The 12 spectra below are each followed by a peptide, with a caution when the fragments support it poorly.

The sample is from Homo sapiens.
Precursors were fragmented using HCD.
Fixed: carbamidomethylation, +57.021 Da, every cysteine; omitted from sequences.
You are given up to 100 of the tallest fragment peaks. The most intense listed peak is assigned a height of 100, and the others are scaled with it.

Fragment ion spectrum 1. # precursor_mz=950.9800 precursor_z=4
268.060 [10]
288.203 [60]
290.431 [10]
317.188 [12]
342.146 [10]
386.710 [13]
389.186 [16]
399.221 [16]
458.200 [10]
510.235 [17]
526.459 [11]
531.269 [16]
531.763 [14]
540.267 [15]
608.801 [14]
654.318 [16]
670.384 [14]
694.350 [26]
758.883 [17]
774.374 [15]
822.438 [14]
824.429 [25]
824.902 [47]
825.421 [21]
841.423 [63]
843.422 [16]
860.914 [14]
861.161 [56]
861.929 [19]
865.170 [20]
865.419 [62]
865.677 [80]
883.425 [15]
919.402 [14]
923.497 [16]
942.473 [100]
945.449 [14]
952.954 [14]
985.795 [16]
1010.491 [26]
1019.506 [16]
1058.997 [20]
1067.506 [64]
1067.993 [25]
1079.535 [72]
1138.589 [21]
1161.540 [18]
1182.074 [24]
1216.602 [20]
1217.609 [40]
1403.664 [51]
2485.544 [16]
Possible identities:
  TLKYPIEHGIITNWDDMEKIWHHTFYNELR at M+1 | fairly confident
Formula: C176H255N45O48S
Peaks accounted for: 942.473 (y_7), 865.677 (y_27++++ M+2), 1079.535 (y_8), 1067.506 (y_16++), 841.423 (y_6), 865.419 (y_27++++ M+1), 288.203 (y_2), 1217.609 (y_9 M+1), 694.350 (y_5), 865.170 (y_27++++), 1216.602 (y_9), 1058.997 (y_16-NH3++), 531.269 (y_8-H2O++), 389.186 (int MEK), 985.795 (y_23+++), 540.267 (y_8++), 883.425 (y_20+++), 531.763 (y_8-NH3++), 822.438 (y_12++), 608.801 (y_9++)

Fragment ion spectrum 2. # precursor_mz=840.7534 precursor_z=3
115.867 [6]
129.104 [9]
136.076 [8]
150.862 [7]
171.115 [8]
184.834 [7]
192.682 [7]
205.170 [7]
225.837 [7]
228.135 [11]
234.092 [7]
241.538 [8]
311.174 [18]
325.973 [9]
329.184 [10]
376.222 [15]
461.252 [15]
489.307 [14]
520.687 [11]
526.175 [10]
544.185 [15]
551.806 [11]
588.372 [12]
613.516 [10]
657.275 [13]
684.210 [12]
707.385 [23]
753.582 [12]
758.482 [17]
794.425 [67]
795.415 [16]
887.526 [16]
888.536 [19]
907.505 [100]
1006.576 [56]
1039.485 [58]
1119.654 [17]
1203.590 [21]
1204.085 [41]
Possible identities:
  LRSDPN[Deamidated]RETDDTLVLSFVGQTR | tentative
  LRSDPNRETDDTLVLSFVGQTR at M+1 | doubtful
Peaks accounted for for the first candidate: 907.505 (y_8), 794.425 (y_7), 1006.576 (y_9), 1204.085 (y_21++), 707.385 (y_6), 1119.654 (y_10), 461.252 (y_4), 551.806 (y_10-NH3++)

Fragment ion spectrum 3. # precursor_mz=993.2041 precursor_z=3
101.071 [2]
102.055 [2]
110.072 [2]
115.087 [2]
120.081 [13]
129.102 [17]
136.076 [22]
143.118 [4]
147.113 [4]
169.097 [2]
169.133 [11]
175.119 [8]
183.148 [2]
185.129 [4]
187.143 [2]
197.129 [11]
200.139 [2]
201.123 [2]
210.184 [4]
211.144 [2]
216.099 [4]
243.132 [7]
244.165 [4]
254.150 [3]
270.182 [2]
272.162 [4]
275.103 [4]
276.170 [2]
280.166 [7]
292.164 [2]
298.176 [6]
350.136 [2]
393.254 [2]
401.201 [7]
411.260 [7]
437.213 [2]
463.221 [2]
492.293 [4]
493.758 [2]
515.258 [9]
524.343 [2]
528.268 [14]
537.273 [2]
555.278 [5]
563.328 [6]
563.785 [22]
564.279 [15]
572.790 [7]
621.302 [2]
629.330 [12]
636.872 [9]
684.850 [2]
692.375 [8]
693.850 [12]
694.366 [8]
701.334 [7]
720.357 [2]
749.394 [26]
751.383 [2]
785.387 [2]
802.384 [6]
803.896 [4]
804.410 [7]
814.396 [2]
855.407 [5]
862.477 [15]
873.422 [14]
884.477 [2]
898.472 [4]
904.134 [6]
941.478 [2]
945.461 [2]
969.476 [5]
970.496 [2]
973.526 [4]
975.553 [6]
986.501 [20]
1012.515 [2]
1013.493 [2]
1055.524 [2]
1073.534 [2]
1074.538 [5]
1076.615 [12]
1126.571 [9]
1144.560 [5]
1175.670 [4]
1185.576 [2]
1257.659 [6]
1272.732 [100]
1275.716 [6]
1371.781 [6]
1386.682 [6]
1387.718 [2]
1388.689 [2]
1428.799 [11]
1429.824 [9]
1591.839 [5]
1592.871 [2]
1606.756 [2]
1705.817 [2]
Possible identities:
  [Carbamyl]-KGTGKWTAISALEYGVPVTLIGEAVFAR | fairly confident
Formula: C137H217N35O39 | Precursor mass error: -5.6 ppm
Peaks accounted for: 1272.732 (y_12), 749.394 (y_7), 136.076 (imm(Y)), 862.477 (y_8), 120.081 (imm(F)), 1076.615 (y_10), 1428.799 (y_14), 636.872 (y_12++), 175.119 (y_1), 692.375 (y_6), 401.201 (int SALE), 411.260 (int PVTL), 280.166 (int PVT-H2O), 975.553 (y_9), 298.176 (int PVT), 1371.781 (y_13), 563.328 (y_5), 272.162 (int AIS), 492.293 (y_4), 1175.670 (y_11), 216.099 (int GTG), 254.150 (int GVP), 102.055 (imm(E)), 524.343 (int PVTLI), 463.221 (int LEYG), 785.387 (b_7-NH3), 350.136 (int EYG)

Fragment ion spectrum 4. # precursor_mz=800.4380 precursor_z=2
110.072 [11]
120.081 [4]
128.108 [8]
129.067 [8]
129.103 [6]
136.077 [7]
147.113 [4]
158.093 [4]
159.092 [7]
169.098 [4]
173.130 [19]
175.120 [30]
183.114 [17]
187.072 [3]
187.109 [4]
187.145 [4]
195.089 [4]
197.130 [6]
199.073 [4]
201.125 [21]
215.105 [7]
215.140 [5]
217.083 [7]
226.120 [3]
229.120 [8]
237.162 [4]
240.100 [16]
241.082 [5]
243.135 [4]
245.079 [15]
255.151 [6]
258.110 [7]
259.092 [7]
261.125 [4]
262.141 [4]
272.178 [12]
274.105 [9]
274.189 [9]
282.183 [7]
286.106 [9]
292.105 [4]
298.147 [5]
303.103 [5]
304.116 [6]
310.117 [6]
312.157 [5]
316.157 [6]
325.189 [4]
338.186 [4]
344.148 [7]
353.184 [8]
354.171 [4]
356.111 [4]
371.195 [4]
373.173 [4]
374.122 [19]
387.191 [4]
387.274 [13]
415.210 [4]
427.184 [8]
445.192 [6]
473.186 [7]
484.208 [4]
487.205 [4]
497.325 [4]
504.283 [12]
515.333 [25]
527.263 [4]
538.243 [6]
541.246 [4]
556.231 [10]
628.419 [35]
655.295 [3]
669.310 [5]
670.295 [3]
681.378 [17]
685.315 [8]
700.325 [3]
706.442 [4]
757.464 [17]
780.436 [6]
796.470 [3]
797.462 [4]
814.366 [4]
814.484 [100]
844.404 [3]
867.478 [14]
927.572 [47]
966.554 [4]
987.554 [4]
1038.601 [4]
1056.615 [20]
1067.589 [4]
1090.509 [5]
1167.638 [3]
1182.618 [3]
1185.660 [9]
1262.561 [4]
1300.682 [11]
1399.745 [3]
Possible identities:
  VTVDEELGEIQLVR | confident
Formula: C69H118N18O25 | Precursor mass error: +6.2 ppm
Peaks accounted for: 814.484 (y_7), 927.572 (y_8), 628.419 (y_5), 175.120 (y_1), 515.333 (y_4), 201.125 (b_2), 1056.615 (y_9), 173.130 (a_2), 374.122 (int DEE), 757.464 (y_6), 183.114 (b_2-H2O), 245.079 (int DE), 387.274 (y_3), 1300.682 (y_11), 274.189 (y_2), 1185.660 (y_10), 353.184 (int EIQ-H2O), 215.105 (int VD), 344.148 (int VDE), 259.092 (int EE), 217.083 (int DE-CO), 282.183 (b_3-H2O), 241.082 (int EE-H2O), 215.140 (int EL-CO), 1038.601 (y_9-H2O), 797.462 (y_7-NH3), 487.205 (int DEEL), 371.195 (int EIQ), 243.135 (int EL), 158.093 (y_1-NH3), 356.111 (int DEE-H2O), 497.325 (y_4-H2O), 187.109 (int VD-CO), 187.072 (int GE), 655.295 (b_6-H2O), 1399.745 (y_12), 1167.638 (y_10-H2O), 796.470 (y_7-H2O)

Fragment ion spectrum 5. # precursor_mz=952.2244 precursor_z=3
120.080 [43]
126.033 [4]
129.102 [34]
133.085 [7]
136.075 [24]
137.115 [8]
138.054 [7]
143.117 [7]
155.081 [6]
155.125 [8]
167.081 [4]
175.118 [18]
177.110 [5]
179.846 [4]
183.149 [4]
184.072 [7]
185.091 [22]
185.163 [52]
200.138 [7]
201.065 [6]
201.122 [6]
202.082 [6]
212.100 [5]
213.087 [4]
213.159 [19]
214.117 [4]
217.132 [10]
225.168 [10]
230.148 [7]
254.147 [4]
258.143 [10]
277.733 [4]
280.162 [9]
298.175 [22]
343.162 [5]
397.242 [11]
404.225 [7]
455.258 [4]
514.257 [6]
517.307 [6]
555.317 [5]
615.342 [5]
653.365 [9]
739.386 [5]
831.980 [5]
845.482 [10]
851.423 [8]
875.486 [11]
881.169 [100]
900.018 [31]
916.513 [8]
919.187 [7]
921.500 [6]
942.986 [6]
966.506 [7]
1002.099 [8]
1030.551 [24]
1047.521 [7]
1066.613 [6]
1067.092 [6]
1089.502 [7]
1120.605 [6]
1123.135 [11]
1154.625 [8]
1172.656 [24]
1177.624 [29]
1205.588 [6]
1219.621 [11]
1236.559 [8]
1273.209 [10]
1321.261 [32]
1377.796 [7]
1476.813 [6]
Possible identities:
  VLPSIVNEVLKSVVAKFNASQLITQR at M+1 | fairly confident
Formula: C129H221N35O37
Peaks accounted for: 881.169 (y_24+++), 185.163 (a_2), 120.080 (imm(F)), 1321.261 (y_24++), 1177.624 (y_10), 1030.551 (y_9), 1172.656 (y_21++), 298.175 (int LPS), 213.159 (b_2), 175.118 (y_1), 397.242 (b_4), 1123.135 (y_20++), 845.482 (y_7), 280.162 (int LPS-H2O), 653.365 (y_11++), 916.513 (y_8), 1377.796 (y_25++), 404.225 (y_3), 517.307 (y_4), 343.162 (int VNE)

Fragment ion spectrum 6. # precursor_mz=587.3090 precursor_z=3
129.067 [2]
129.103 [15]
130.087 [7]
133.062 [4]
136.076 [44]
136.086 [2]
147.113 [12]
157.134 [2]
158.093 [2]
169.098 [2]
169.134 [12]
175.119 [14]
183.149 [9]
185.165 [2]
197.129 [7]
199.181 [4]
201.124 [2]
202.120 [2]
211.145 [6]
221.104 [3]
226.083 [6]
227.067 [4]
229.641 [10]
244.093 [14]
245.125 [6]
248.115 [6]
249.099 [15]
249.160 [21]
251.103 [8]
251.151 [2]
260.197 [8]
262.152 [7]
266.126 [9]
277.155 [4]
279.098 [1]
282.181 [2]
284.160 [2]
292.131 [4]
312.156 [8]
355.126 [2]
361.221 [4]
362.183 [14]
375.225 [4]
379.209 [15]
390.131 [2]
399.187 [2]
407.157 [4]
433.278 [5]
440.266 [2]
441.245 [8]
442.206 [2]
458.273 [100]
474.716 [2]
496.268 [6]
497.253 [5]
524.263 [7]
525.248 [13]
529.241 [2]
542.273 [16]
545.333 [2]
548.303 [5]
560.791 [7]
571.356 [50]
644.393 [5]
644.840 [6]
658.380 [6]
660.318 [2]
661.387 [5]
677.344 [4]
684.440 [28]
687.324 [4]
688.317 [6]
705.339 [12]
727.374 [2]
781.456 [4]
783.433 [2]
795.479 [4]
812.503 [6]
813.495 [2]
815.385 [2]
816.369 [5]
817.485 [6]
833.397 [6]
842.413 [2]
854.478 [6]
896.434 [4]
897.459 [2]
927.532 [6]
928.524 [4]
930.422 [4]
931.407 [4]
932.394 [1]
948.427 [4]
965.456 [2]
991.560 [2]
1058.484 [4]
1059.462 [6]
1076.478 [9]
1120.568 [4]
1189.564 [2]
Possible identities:
  QHLYYQDQLLPVSR | confident
Formula: C80H122N22O23 | Precursor mass error: -0.1 ppm
Peaks accounted for: 458.273 (y_4), 571.356 (y_5), 136.076 (imm(Y)), 684.440 (y_6), 249.160 (int LY-CO), 542.273 (b_4), 249.099 (b_2-NH3), 379.209 (b_3), 362.183 (b_3-NH3), 175.119 (y_1), 244.093 (int QD), 525.248 (b_4-NH3), 705.339 (b_5), 169.134 (int PV-CO), 229.641 (y_4++), 183.149 (int LP-CO), 266.126 (b_2), 1076.478 (b_8), 441.245 (y_4-NH3), 197.129 (int PV), 524.263 (b_4-H2O), 262.152 (y_2), 211.145 (int LP), 812.503 (y_7), 833.397 (b_6), 927.532 (y_8), 245.125 (y_2-NH3), 688.317 (b_5-NH3), 1059.462 (b_8-NH3), 248.115 (b_2-H2O), 816.369 (b_6-NH3), 931.407 (b_7-NH3), 795.479 (y_7-NH3), 687.324 (b_5-H2O), 277.155 (int LY), 361.221 (y_3), 677.344 (a_5), 930.422 (b_7-H2O), 1058.484 (b_8-H2O), 292.131 (int YQ), 407.157 (int YQD), 948.427 (b_7), 158.093 (y_1-NH3), 1189.564 (b_9), 440.266 (y_4-H2O), 815.385 (b_6-H2O), 251.151 (int HL), 474.716 (b_7++), 284.160 (int PVS)

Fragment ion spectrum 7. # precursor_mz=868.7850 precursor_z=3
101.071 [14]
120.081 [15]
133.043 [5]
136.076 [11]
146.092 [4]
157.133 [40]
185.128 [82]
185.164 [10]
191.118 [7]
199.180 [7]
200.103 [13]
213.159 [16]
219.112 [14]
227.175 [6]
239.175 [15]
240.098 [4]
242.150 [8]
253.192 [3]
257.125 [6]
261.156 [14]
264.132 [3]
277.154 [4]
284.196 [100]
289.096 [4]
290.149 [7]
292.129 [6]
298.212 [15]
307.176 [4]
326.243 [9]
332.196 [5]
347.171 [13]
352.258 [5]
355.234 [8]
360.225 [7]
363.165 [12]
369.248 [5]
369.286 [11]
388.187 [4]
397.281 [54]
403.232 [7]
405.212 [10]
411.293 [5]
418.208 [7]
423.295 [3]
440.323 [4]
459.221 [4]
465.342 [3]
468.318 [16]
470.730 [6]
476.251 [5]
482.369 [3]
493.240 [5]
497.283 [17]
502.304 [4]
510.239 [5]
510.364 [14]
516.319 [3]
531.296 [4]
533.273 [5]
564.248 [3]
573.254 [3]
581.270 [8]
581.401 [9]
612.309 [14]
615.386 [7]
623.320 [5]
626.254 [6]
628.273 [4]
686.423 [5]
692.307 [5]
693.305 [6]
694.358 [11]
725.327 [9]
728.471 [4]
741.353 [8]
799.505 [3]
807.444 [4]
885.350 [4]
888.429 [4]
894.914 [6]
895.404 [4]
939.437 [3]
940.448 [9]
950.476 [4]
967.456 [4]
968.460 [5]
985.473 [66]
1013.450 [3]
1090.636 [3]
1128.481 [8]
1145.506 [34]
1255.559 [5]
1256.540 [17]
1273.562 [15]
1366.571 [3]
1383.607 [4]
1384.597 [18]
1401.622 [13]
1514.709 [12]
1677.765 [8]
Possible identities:
  ALVLIAFAQYLQQ[Deamidated]CPFEDHVKL | leaning
  ALVLIAFAQYLQ[Deamidated]QCPFEDHVKL | doubtful
Peaks accounted for for the first candidate: 284.196 (b_3), 185.128 (b_2), 397.281 (b_4), 157.133 (a_2), 298.212 (int LIA), 120.081 (imm(F)), 510.364 (b_5), 101.071 (imm(Q)), 347.171 (int FAQ), 363.165 (int AQY), 369.286 (a_4), 136.076 (imm(Y)), 405.212 (int QYL), 725.327 (int PFEDHV), 326.243 (int LVL), 581.401 (b_6), 418.208 (int AFAQ), 290.149 (int AFA), 403.232 (int IAFA), 894.914 (y_14-NH3++), 626.254 (int PFEDH), 332.196 (int IAF), 476.251 (int AQYL), 533.273 (int QYLQ), 133.043 (imm(C(cam))), 728.471 (b_7), 482.369 (a_5), 799.505 (b_8), 1090.636 (b_10)

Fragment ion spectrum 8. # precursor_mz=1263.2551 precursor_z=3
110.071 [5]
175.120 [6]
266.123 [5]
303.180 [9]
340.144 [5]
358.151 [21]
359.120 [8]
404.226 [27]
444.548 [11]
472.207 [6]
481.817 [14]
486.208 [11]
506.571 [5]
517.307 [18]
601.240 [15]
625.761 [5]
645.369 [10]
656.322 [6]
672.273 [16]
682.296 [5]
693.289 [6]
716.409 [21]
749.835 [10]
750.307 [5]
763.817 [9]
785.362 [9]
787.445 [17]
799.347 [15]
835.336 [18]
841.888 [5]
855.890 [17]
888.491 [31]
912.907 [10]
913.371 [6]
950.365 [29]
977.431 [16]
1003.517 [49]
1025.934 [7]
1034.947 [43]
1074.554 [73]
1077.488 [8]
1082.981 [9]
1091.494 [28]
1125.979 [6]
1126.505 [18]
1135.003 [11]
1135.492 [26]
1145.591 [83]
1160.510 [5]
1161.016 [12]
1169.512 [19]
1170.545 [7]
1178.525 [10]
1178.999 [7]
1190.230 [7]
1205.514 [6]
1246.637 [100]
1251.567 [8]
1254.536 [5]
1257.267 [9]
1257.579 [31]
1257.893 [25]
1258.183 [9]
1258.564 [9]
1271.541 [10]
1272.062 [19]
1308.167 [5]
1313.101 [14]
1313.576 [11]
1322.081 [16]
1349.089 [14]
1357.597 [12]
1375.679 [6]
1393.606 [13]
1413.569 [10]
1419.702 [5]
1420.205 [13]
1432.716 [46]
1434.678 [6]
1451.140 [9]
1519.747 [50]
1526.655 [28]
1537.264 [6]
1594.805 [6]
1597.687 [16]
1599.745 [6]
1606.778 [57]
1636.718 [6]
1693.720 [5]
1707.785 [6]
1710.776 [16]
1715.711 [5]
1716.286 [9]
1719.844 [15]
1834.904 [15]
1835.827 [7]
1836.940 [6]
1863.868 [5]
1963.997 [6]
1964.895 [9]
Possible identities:
  GYHQDAYDGKDYIALNEDLSSWTAADTAAQITQR | confident
Formula: C164H243N45O59 | Precursor mass error: +1.0 ppm
Peaks accounted for: 1246.637 (y_12), 1145.591 (y_11), 1074.554 (y_10), 1606.778 (y_15), 1519.747 (y_14), 1003.517 (y_9), 1432.716 (y_13), 1034.947 (b_18++), 1257.579 (p-NH3+++), 888.491 (y_8), 950.365 (b_8), 1091.494 (b_19++), 1526.655 (b_13), 404.226 (y_3), 1135.492 (b_10), 358.151 (b_3), 716.409 (y_6), 1169.512 (b_21-H2O++), 1126.505 (b_20-NH3++), 835.336 (b_7), 517.307 (y_4), 787.445 (y_7), 855.890 (b_15++), 672.273 (b_6), 977.431 (b_17++), 1710.776 (b_15), 1322.081 (b_23++), 1597.687 (b_14), 601.240 (b_5), 799.347 (b_14++), 1719.844 (y_16), 1834.904 (y_17), 1349.089 (b_24-NH3++), 1420.205 (y_26++ M+1), 1357.597 (b_24++), 1313.576 (b_23-NH3++), 1135.003 (b_20++), 486.208 (b_4), 645.369 (y_5), 1178.525 (b_21++), 1413.569 (b_12), 1271.541 (b_22++), 912.907 (b_16++), 303.180 (y_2), 1257.267 (p-H2O+++), 1082.981 (b_19-NH3++), 359.120 (int NED), 1025.934 (b_18-H2O++), 175.120 (y_1), 472.207 (int LNED), 110.071 (imm(H)), 1419.702 (y_26++), 625.761 (b_11++), 340.144 (b_3-H2O), 266.123 (int HQ)

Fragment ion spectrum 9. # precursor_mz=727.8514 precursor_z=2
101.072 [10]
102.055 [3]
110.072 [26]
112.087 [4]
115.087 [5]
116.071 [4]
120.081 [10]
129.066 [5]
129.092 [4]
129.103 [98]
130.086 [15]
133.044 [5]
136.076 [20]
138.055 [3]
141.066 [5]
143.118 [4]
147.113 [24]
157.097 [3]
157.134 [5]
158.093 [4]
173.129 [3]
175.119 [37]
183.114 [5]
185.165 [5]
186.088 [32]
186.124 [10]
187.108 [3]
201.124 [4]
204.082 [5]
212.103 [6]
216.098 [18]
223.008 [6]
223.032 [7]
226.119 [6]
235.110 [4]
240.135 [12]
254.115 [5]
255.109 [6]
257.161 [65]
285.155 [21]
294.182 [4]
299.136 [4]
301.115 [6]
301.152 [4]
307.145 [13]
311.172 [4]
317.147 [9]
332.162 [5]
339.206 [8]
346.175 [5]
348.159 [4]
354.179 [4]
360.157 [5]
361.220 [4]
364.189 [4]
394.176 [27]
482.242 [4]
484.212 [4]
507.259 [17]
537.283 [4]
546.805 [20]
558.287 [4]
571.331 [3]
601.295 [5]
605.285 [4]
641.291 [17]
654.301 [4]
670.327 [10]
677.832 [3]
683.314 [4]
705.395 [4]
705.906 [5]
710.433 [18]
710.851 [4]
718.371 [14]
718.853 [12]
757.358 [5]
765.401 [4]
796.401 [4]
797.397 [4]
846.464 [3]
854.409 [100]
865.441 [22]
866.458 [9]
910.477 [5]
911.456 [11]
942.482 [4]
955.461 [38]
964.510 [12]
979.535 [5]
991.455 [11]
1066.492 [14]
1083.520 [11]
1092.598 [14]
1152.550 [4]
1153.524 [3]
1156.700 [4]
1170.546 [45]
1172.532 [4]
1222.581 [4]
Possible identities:
  AGGVSQTPSYLSCK | confident
Formula: C61H99N17O22S | Precursor mass error: +0.8 ppm
Peaks accounted for: 854.409 (y_7), 129.103 (y_1-H2O), 257.161 (a_4), 1170.546 (y_10), 955.461 (y_8), 186.088 (b_3), 394.176 (y_3), 147.113 (y_1), 285.155 (b_4), 136.076 (imm(Y)), 507.259 (y_4), 130.086 (y_1-NH3), 1066.492 (y_9-NH3), 307.145 (y_2), 718.853 (p-H2O++), 1083.520 (y_9), 101.072 (a_2), 670.327 (y_5), 317.147 (int SQT), 601.295 (b_7), 129.066 (b_2), 133.044 (imm(C(cam))), 346.175 (int SYL-H2O), 757.358 (y_6), 299.136 (int SQT-H2O), 158.093 (a_3), 1152.550 (y_10-H2O), 348.159 (int PSY), 364.189 (int SYL), 482.242 (b_6-H2O), 354.179 (b_5-H2O), 301.152 (int GGVS), 1153.524 (y_10-NH3)

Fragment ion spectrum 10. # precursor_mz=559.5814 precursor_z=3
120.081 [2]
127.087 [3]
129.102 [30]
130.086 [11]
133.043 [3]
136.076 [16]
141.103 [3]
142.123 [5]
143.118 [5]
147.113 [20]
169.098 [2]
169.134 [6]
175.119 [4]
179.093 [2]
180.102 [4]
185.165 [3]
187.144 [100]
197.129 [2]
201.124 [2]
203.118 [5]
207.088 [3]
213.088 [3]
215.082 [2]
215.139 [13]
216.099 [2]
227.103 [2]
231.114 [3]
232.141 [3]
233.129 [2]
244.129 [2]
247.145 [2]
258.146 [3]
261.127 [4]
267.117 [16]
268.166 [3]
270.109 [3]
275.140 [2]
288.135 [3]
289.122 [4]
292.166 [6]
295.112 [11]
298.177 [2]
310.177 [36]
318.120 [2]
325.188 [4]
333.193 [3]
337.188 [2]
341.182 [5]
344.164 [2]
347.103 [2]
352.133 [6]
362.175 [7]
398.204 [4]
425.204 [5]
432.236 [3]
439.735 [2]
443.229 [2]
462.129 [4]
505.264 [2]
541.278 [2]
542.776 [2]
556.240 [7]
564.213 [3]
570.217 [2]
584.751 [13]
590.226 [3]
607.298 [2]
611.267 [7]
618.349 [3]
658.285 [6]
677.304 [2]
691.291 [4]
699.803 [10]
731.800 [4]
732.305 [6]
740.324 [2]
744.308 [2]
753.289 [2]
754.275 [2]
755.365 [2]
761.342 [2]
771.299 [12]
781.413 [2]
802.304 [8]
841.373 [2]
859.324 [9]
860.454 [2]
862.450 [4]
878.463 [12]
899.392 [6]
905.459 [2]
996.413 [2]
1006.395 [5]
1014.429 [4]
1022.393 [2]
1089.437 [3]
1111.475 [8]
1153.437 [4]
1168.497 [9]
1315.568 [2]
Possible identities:
  TIM[Oxidation]FGPDKCGEDYK | confident
Formula: C72H109N17O25S2 | Precursor mass error: +0.1 ppm
Peaks accounted for: 187.144 (a_2), 310.177 (y_2), 129.102 (y_1-H2O), 147.113 (y_1), 136.076 (imm(Y)), 267.117 (int M[Oxidation]F-CO), 215.139 (b_2), 584.751 (y_10++), 771.299 (y_6), 130.086 (y_1-NH3), 295.112 (int M[Oxidation]F), 699.803 (y_12-CH4SO++), 1168.497 (y_10), 1111.475 (y_9), 611.267 (y_5), 556.240 (y_9++), 362.175 (b_3), 732.305 (y_12++ M+1), 658.285 (y_11++), 292.166 (y_2-H2O), 899.392 (y_7), 352.133 (int M[Oxidation]FG), 425.204 (y_3), 341.182 (int PDK), 731.800 (y_12++), 398.204 (int GPDK), 1014.429 (y_8), 261.127 (int IM[Oxidation]), 462.129 (int CGED), 270.109 (int GPD), 213.088 (int PD), 133.043 (imm(C(cam))), 996.413 (y_8-H2O), 120.081 (imm(F)), 344.164 (b_3-H2O), 298.177 (b_3-CH4SO), 753.289 (y_6-H2O), 347.103 (int CGE), 754.275 (y_6-NH3), 197.129 (b_2-H2O), 244.129 (int DK), 1315.568 (y_11)

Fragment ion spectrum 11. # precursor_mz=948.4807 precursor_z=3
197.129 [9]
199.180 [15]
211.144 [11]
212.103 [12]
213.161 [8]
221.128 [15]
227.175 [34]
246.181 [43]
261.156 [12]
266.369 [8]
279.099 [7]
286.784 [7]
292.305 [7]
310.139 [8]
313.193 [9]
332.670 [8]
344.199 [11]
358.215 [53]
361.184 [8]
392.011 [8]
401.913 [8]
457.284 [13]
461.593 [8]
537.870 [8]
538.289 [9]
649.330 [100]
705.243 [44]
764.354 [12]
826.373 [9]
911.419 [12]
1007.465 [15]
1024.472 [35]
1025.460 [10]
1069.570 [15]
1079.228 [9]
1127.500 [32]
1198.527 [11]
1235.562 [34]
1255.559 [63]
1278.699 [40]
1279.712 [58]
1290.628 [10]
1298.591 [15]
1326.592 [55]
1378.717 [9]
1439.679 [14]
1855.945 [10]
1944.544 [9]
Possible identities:
  RNMDMKRLIM[Oxidation]VLAGASEFDPQYNK | tentative
  RNMDM[Oxidation]KRLIMVLAGASEFDPQYNK | doubtful
  RNM[Oxidation]DMKRLIMVLAGASEFDPQYNK | doubtful
Peaks accounted for for the first candidate: 649.330 (y_5), 1255.559 (y_11), 1326.592 (y_12), 1127.500 (y_9), 1439.679 (y_13), 911.419 (y_7), 261.156 (y_2), 764.354 (y_6), 1198.527 (y_10)

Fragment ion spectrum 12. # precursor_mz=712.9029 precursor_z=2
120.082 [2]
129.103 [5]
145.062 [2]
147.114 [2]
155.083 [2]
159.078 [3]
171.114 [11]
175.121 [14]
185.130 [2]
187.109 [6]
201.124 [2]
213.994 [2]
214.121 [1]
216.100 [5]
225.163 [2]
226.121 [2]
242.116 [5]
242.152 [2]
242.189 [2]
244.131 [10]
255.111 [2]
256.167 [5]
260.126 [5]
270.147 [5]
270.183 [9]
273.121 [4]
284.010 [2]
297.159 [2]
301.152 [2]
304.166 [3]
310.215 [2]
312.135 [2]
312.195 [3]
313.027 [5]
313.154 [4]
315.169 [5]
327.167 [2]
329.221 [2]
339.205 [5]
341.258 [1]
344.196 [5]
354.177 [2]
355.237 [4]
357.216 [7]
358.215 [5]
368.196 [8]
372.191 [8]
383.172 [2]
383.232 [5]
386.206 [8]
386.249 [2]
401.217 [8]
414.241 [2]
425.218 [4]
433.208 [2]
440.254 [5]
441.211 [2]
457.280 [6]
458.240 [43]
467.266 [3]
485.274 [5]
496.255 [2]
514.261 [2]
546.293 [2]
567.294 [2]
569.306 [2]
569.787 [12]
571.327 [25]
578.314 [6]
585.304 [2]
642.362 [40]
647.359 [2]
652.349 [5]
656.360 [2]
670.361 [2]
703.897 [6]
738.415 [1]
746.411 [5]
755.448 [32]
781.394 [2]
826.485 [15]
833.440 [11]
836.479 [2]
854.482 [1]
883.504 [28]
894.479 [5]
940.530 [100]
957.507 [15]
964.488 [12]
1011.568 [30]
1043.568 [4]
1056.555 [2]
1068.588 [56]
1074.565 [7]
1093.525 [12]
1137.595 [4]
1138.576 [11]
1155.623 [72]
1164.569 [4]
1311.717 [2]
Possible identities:
  LGVSGAGGALALGPER | confident
Formula: C61H105N19O20 | Precursor mass error: +9.1 ppm
Peaks accounted for: 940.530 (y_10), 1155.623 (y_13), 1068.588 (y_12), 458.240 (y_4), 642.362 (y_6), 755.448 (y_7), 1011.568 (y_11), 883.504 (y_9), 571.327 (y_5), 826.485 (y_8), 175.121 (y_1), 171.114 (b_2), 244.131 (int GVS), 270.183 (b_3), 401.217 (y_3), 357.216 (b_4), 187.109 (int VS), 703.897 (p-H2O++), 457.280 (a_6), 578.314 (y_13++), 339.205 (b_4-H2O), 485.274 (b_6), 315.169 (int VSGA), 256.167 (int ALA), 216.100 (int SGA), 652.349 (b_9-H2O), 355.237 (int LALG), 273.121 (int SGAG), 304.166 (y_2), 467.266 (b_6-H2O), 441.211 (y_4-NH3), 670.361 (b_9), 329.221 (a_4), 242.152 (int GAL), 1311.717 (y_15), 569.306 (y_13-H2O++), 656.360 (y_15++), 414.241 (b_5), 226.121 (int GVS-H2O), 145.062 (int SG), 647.359 (y_15-H2O++), 242.189 (a_3), 155.083 (int GP), 185.130 (int AL), 301.152 (int GVSG), 738.415 (y_7-NH3), 854.482 (b_11)